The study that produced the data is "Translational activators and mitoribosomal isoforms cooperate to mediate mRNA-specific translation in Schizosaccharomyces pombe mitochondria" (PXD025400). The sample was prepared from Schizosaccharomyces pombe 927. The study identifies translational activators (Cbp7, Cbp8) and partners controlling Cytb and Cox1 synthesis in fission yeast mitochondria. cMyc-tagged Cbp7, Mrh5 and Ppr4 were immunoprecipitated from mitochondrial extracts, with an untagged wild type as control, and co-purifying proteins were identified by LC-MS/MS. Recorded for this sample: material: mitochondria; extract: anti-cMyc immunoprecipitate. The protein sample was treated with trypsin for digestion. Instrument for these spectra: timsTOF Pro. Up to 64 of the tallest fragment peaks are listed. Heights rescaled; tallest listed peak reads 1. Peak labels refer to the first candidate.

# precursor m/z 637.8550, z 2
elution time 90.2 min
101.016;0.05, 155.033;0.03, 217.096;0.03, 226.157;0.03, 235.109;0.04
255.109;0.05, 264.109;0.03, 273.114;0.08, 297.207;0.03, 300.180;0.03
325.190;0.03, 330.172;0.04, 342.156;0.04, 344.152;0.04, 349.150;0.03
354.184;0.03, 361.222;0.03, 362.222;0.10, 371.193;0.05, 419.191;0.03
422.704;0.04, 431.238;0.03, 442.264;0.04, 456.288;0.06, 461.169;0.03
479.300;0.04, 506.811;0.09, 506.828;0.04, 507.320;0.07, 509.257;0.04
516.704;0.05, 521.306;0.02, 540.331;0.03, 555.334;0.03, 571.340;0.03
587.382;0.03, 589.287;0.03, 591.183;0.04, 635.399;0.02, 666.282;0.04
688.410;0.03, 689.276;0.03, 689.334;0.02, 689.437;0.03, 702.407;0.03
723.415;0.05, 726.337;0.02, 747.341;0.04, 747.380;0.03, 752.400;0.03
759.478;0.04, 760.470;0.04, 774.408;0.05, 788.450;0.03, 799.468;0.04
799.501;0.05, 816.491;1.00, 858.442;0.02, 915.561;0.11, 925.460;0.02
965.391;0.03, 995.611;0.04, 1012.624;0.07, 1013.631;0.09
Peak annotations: 361.222 y(3) +SVR | 587.382 y(5) +LL | 759.478 y(7) +AT | 816.491 y(8) +G | 915.561 y(9) +V | 1012.624 y(10) +P | 506.811 y(10)^2 | 456.288 y(4)-H2O | 799.468 y(8)-NH3 | 571.340 y(11)-H2O^2 | 235.109 a(2)
Likeliest peptide: DFPVGATLLSVR
Match probability: 99%
Also possible: none close
Calculated mass: 1273.7030 Da
Explained intensity: 44%
Cleavages seen: 6 of 11
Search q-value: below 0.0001
Neutral mass: 1273.695 Da